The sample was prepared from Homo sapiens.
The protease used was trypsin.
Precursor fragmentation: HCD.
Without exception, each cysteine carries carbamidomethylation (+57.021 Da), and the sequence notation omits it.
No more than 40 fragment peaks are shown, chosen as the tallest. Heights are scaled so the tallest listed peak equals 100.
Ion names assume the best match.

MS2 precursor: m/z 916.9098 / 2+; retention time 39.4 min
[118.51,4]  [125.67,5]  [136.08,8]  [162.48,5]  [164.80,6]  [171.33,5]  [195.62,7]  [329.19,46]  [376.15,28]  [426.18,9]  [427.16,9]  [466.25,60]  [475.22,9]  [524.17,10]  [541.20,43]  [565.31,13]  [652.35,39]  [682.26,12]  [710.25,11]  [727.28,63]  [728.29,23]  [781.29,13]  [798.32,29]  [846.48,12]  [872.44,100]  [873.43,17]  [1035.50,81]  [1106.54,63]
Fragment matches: 329.19: y3+ +GPR; 466.25: y4+ +H; 565.31: y5+ +V; 652.35: y6+ +S; 872.44: y8+ +GY; 1035.50: y9+ +Y; 1106.54: y10+ +A; 427.16: b5+; 541.20: b6+ +N; 727.28: b7+ +W; 798.32: b8+ +A; 524.17: b6-NH3+; 710.25: b7-NH3+; 781.29: b8-NH3+; 136.08: imm Y
Possible peptides:
#1 [-17.0265]-QGSGNNWAYGYSVHGPR, 0.99
PTMs: cyclisation to pyroglutamate on the N-terminus
Organism: Homo sapiens
Residues whose order the peaks leave open: Q1-N5, G10-Y11, G15-R17